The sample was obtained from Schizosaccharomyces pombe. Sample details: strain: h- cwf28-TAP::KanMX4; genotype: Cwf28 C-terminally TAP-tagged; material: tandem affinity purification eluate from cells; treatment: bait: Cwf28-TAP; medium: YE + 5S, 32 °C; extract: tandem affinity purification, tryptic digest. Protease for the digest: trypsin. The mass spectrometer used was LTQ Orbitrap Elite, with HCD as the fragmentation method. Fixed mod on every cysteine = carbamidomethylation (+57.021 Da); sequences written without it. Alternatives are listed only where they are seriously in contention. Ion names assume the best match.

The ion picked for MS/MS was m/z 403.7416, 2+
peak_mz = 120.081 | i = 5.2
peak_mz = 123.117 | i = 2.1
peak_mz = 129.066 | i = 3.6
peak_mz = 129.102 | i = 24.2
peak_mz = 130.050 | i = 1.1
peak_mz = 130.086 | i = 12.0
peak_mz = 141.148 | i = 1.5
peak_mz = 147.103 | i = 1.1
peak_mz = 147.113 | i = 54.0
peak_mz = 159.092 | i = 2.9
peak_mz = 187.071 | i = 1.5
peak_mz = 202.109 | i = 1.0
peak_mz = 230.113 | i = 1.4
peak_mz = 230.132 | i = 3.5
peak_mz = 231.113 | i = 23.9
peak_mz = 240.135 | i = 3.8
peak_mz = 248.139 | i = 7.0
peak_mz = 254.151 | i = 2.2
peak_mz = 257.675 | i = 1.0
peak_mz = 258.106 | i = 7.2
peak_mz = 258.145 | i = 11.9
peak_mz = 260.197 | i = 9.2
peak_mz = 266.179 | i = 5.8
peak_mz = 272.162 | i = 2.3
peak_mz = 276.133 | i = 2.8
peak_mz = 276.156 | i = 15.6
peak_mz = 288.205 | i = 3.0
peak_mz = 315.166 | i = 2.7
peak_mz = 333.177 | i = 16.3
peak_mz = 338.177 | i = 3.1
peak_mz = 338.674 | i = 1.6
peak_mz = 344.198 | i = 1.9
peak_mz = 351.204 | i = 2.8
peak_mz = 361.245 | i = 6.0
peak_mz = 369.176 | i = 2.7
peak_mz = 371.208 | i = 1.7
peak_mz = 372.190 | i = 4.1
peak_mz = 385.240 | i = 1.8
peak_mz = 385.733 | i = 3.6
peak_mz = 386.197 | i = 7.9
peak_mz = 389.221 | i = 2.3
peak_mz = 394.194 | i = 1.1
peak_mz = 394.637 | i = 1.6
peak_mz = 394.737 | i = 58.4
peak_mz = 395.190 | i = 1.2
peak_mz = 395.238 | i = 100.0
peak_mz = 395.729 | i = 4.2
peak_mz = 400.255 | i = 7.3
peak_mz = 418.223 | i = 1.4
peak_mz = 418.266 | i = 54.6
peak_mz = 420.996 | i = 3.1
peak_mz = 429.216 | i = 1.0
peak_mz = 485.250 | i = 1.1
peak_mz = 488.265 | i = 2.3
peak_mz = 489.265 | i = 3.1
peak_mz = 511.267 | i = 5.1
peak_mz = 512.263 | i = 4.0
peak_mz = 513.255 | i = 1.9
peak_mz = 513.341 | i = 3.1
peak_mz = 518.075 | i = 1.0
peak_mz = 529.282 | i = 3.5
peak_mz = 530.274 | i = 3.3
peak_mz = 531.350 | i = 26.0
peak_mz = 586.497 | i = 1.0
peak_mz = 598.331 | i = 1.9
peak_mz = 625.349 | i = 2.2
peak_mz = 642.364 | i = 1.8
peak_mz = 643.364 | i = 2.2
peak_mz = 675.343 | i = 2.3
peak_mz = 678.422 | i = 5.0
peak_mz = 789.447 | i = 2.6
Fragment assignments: 120.081 imm. F | 129.102 y1-H2O | 130.086 y1-NH3 | 147.113 y1 | 248.139 a2 | 254.151 internal LGT-H2O | 260.197 y2 | 266.179 y5++ | 272.162 internal LGT | 276.133 b2 | 361.245 y3 | 371.208 b3-H2O | 372.190 b3-NH3 | 389.221 b3 | 394.737 precursor-H2O++ | 400.255 y4-H2O | 418.266 y4 | 429.216 b4-NH3 | 513.341 y5-H2O | 529.282 b5-H2O | 531.350 y5 | 642.364 b6-H2O | 678.422 y6
Putative peptide: QFLGTLK
Confidence: firm, 99%
Also possible: none
Mods: none | Calculated monoisotopic mass: 805.4698 Da | Intensity explained: 52% | Cleavages seen: 6 of 6 | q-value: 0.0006